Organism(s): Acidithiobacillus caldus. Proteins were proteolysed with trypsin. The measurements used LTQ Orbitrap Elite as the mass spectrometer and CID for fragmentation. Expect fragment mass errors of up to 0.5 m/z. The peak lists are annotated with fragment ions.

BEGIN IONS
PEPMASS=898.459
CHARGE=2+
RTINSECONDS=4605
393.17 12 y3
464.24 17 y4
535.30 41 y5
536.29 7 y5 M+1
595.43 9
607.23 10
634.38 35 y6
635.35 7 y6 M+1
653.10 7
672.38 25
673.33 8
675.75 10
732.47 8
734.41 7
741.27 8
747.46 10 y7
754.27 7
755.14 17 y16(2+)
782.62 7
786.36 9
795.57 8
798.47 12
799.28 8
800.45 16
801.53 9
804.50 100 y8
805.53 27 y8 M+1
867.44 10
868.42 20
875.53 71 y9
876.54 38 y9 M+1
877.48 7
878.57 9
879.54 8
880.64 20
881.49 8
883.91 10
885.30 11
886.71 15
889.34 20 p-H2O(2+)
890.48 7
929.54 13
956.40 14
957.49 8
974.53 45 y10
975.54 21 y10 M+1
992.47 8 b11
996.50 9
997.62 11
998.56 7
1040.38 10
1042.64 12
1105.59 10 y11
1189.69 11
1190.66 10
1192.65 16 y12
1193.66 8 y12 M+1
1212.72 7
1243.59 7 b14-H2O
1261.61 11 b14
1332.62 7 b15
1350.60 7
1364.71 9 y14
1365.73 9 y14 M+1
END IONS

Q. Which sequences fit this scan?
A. STVGSGDSMVAGLVAAFAR 99%

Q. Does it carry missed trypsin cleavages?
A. Zero.

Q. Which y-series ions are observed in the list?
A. y3, y4, y5, y6, y7, y8, y9, y10, y11, y12, y14 and y16.

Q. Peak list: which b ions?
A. b11, b14 and b15.